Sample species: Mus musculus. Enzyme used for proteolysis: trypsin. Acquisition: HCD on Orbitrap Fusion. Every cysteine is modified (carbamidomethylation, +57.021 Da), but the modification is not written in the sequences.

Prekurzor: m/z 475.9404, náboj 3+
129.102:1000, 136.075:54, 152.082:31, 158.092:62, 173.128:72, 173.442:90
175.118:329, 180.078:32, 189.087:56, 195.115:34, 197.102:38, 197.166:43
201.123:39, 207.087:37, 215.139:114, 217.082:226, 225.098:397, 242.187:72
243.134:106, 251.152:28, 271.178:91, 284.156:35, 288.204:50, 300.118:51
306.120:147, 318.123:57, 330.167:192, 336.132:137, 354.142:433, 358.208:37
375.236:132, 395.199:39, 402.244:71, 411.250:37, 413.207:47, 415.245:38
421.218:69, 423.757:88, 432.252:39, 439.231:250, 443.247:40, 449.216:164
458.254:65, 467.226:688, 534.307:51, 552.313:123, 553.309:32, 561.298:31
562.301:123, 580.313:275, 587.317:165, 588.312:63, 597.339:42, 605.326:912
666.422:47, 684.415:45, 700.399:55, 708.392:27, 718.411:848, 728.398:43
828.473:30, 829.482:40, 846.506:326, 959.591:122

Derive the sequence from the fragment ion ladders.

Precursor neutral mass is 1424.799 Da (m/z 475.9404, charge state 3+).

Stepping through the y ions from the C-terminus, beginning from water plus a proton (19.018):
y1 175.118: +156.100 = R
y2 288.204: +113.086 = L/I
y3 375.236: +87.032 = S
y5 605.326: +230.090 = a mass that would fit E + T, or M + V
y6 718.411: +113.085 = L/I
y7 846.506: +128.095 = K
y8 959.591: +113.085 = L/I
Step from the last y ion to MH+: 466.22 = a gap (residues unknown)

b-ion ladder, read starting at the N-terminus, from a single proton (1.007):
b2 225.098: +224.091 = a mass that would fit H + S
b3 354.142: +129.044 = E
b4 467.226: +113.084 = L/I
b5 580.313: +113.087 = L/I

So far the sequence reads <224.091>ELLKL<230.090>SLR, with masses in place of the unread parts. Read L as L or I.

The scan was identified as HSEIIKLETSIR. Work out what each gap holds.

HS accounts for the 224.091 gap (calc. 224.091).
ET accounts for the 230.090 gap (calc. 230.090).
The whole peptide comes to 1424.799 Da, against 1424.799 measured.

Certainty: confident
Ions assigned: {"605.33": "y(5)", "718.41": "y(6)", "467.23": "b(4)", "354.14": "b(3)", "225.10": "b(2)", "175.12": "y(1)", "846.51": "y(7)", "580.31": "b(5)", "439.23": "a(4)", "217.08": "int. SE", "330.17": "int. SEI", "587.32": "y(5)-H2O", "449.22": "b(4)-H2O", "336.13": "b(3)-H2O", "375.24": "y(3)", "562.30": "b(5)-H2O", "552.31": "a(5)", "959.59": "y(8)", "215.14": "int. EI-CO", "243.13": "int. EI", "271.18": "y(2)-NH3", "423.76": "y(7)++", "242.19": "int. IK", "173.13": "int. SI-CO", "402.24": "b(7)-H2O++", "158.09": "y(1)-NH3", "189.09": "int. TS", "700.40": "y(6)-H2O", "288.20": "y(2)", "829.48": "y(7)-NH3", "201.12": "int. SI", "415.25": "y(7)-NH3++", "197.10": "a(2)", "358.21": "y(3)-NH3", "411.25": "b(7)++", "207.09": "b(2)-H2O", "561.30": "b(10)-NH3++"}